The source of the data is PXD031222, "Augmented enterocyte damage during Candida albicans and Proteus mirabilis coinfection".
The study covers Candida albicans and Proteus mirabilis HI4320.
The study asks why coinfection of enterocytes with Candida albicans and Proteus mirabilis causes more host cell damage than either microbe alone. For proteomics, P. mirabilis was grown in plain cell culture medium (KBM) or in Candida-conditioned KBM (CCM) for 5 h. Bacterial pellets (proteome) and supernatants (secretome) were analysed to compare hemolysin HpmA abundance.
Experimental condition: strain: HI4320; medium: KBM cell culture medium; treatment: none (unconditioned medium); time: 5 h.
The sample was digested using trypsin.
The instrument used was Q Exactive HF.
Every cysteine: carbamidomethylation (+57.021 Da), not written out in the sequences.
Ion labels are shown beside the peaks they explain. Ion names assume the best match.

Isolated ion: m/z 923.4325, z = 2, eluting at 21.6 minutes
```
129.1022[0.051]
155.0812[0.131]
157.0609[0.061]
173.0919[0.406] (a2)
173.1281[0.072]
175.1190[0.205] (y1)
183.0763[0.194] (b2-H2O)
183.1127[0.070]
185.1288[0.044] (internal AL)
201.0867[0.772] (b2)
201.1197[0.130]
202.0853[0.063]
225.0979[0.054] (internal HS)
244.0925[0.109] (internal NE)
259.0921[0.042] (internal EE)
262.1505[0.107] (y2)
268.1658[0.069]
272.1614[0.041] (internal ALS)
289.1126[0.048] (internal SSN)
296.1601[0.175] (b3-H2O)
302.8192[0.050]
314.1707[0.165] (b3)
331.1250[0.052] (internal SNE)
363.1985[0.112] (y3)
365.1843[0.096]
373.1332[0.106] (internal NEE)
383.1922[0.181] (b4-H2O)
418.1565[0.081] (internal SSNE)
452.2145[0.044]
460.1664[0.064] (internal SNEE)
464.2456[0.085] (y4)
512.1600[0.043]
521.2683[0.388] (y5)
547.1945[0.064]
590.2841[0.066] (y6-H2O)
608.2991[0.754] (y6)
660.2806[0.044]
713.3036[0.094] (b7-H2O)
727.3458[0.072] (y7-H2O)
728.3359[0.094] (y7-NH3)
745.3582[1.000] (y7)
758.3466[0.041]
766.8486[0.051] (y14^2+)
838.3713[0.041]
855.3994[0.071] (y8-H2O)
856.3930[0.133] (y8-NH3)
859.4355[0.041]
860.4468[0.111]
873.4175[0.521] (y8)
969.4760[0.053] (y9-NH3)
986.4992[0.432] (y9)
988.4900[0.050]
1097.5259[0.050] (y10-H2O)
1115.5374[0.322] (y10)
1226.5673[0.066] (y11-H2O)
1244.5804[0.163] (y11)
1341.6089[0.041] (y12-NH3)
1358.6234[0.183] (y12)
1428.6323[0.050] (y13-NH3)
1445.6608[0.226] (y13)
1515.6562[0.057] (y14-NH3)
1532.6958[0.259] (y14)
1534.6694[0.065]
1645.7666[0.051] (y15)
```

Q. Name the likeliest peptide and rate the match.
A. EALSSNEELQHSGTTSR, 99%